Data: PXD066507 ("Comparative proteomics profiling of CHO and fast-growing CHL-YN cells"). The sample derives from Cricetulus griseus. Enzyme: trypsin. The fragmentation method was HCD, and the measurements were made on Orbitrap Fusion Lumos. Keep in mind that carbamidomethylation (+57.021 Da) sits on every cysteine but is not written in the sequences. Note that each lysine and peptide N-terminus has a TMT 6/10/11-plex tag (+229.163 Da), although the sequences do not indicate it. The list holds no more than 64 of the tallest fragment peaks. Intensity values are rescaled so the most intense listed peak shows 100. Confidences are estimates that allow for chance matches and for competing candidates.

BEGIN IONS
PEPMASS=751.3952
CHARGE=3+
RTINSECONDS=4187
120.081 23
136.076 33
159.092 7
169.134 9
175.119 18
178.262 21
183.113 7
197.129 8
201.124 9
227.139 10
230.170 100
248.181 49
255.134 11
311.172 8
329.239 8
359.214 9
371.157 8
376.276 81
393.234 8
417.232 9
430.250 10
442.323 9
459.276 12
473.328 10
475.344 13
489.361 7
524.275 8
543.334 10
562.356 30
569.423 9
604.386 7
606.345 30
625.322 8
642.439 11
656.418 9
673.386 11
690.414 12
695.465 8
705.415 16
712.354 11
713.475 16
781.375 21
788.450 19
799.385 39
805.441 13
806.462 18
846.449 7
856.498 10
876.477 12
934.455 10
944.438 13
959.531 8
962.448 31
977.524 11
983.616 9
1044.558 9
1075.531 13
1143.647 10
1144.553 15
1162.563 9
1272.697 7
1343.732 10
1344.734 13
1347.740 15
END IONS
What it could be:
#1 YMTSSYLSLTADQWK - 99%
Modified residues: only the fixed ones
Molecular formula: C97[13C]8H160N20[15N]2O30S
Monoisotopic mass: 2251.1601 Da
Intensity explained: 49%
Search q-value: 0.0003
Order not fixed by the main ion series: none
Peak labels:
| m/z | ion |
|---|---|
| 136.08 | imm(Y) |
| 159.09 | imm(W) |
| 230.17 | tag ion |
| 376.28 | y1+ |
| 393.23 | b1+ |
| 524.28 | b2+ |
| 562.36 | y2+ |
| 625.32 | b3+ |
| 673.39 | y3-NH3+ |
| 690.41 | y3+ |
| 712.35 | b4+ |
| 781.38 | b5-H2O+ |
| 799.39 | b5+ |
| 805.44 | y4+ |
| 876.48 | y5+ |
| 934.46 | a6+ |
| 944.44 | b6-H2O+ |
| 962.45 | b6+ |
| 977.52 | y6+ |
| 1075.53 | b7+ |
| 1144.55 | b8-H2O+ |
| 1162.56 | b8+ |